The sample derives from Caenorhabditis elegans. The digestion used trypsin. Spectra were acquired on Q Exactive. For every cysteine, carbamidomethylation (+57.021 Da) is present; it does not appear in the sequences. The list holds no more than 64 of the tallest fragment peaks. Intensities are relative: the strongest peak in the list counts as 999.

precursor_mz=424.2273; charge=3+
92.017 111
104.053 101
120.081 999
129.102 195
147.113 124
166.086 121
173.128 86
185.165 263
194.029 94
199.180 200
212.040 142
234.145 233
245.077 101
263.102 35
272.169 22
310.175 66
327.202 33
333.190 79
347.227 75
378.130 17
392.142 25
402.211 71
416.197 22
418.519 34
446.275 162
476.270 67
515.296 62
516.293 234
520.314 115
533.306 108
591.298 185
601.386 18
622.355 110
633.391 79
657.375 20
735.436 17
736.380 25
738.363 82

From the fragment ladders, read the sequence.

Taking the precursor at m/z 424.2273 with its charge of 3+, we get a neutral mass of 1269.660 Da.

Beginning at water plus a proton (19.018), read the y ions from the C-terminus:
y1 147.113: +128.095 = K
y2 234.145: +87.032 = S
y3 347.227: +113.082 = L/I
y4 476.270: +129.043 = E
y5 591.298: +115.028 = D
y6 738.363: +147.065 = F
Taking the last y ion from MH+ leaves 532.30 = an unassigned stretch

From a start of one proton (1.007), the b ions read from the N-terminal end:
b(n) 333.190: +332.183 = an unassigned stretch
b(n) 446.275: +113.085 = L/I
b(n) 533.306: +87.031 = S

That gives [332.183]LSFDELSK; these steps do not settle the rest. L = Leu or Ile.

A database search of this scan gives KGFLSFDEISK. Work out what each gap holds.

- KGF: calculated 332.185, observed 332.183
Its calculated mass is 1269.661 Da, and the precursor gives 1269.660.

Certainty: confident, 99%
Annotated peaks: [(120.08, "immonium F"), (129.10, "y1-H2O"), (147.11, "y1"), (234.15, "y2"), (245.08, "internal DE"), (263.10, "internal FD"), (333.19, "b3"), (347.23, "y3"), (392.14, "internal FDE"), (446.28, "b4"), (476.27, "y4"), (515.30, "b5-H2O"), (533.31, "b5"), (591.30, "y5"), (738.36, "y6")]